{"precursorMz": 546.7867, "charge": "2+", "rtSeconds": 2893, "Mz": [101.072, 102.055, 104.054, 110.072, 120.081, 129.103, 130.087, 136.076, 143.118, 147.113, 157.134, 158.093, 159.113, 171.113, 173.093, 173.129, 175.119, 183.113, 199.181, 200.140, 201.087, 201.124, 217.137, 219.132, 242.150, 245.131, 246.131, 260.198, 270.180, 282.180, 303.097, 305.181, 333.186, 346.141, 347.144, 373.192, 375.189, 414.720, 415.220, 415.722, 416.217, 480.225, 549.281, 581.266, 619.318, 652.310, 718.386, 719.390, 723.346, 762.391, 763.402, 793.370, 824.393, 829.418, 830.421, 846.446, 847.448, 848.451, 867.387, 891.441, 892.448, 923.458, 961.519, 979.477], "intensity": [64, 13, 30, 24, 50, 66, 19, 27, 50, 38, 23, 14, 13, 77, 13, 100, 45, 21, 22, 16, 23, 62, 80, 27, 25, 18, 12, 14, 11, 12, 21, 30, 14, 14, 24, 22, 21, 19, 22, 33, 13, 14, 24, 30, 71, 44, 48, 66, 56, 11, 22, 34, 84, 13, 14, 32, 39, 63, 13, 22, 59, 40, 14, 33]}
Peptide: LSVEEEMKK (very high)
PTMs: none
Matched intensity: 22%
Bond coverage: 3 of 8
Species: Homo sapiens
Measured neutral mass: 1091.559 Da
Residues whose order the peaks leave open: V3-K8
Assigned peaks: 102.055 -> E immonium, 104.054 -> M immonium, 129.103 -> y1-H2O, 130.087 -> y1-NH3, 147.113 -> y1, 173.129 -> a2, 183.113 -> b2-H2O, 201.124 -> b2, 282.180 -> b3-H2O, 892.448 -> y7, 979.477 -> y8
Apparently also in the isolation window: MLQVASQASR (2+, m/z 545.79): 175.119 -> y1, 245.131 -> b2, 333.186 -> y3, 373.192 -> b3, 619.318 -> y6, 718.386 -> y7, 846.446 -> y8

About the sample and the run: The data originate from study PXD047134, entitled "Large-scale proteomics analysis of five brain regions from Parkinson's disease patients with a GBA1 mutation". The sample was sourced from Homo sapiens. Proteins were subjected to digestion with trypsin. Acquisition details: instrument Q Exactive HF, fragmentation HCD.